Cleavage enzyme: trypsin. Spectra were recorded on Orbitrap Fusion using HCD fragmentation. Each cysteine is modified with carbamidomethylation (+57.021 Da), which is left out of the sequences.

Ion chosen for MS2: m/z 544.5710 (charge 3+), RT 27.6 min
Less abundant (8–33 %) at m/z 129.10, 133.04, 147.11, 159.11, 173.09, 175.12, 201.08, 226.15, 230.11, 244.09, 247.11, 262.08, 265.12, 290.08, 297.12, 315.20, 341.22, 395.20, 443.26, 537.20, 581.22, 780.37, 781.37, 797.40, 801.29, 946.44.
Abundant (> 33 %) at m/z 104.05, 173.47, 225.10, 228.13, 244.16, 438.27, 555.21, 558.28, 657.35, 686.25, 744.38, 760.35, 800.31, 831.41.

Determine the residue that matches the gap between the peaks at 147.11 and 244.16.
Spacing 97.05 -> proline (P), residue mass 97.05.

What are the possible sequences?
SHTDNMDSSVDQAPK (almost certain)

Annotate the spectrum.
244.16 → y2
555.21 → b5
558.28 → y5
225.10 → b2
657.35 → y6
686.25 → b6
831.41 → y8
744.38 → y7
104.05 → imm M
129.10 → y1-H2O
315.20 → y3
443.26 → y4
147.11 → y1
537.20 → b5-H2O
946.44 → y9
244.09 → int(DQ)
226.15 → y2-H2O

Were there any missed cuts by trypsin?
Zero missed sites.

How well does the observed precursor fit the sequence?
The theoretical m/z is 544.5704, which gives an error of +1.1 ppm.

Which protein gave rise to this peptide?
NDRG1-like isoform X1 (ROHU_021023, A0A498MVL4), residues 504 to 518; it is shared, with other genes numbering 2.